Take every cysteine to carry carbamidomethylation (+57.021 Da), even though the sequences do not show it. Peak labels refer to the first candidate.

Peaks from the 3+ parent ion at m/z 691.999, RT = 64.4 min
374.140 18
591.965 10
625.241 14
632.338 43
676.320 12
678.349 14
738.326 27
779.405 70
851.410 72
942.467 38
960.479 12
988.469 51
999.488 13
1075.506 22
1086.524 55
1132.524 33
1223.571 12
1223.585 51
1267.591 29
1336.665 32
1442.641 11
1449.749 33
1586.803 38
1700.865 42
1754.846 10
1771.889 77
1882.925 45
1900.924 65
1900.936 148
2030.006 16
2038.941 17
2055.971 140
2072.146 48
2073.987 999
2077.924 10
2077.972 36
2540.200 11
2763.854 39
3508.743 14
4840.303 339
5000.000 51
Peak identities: 632.338 is y5+, 779.405 is y6+, 942.467 is y7+, 999.488 is y8+, 1086.524 is y9+, 1223.585 is y10+, 1336.665 is y11+, 1449.749 is y12+, 1586.803 is y13+, 1700.865 is y14+, 1771.889 is y15+, 1900.924 is y16+, 374.140 is b3+, 625.241 is b5+, 738.326 is b6+, 851.410 is b7+, 988.469 is b8+, 1075.506 is b9+, 1132.524 is b10+, 1442.641 is b12+, 1882.925 is y16-H2O+, 960.479 is a8+, 2073.987 is prec+
Best candidate: [+42.0106]-MEANHLLHSGYFNETLR, 99%
Mods: acetylation on the N-terminus; Elemental formula: C91H136N26O28S; Bonds covered: 12 of 16; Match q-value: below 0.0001; Neutral mass: 2072.975 Da; Residues whose order the peaks leave open: N13-R17

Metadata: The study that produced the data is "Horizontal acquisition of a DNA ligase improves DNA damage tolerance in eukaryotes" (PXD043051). The sample material stems from Adineta vaga. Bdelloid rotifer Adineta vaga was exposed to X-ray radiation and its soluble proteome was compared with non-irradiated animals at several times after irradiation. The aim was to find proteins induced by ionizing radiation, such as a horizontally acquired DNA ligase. Sample conditions: material: whole animal soluble protein extract. Cleaved with trypsin. The mass spectrometer used for acquisition was timsTOF Pro.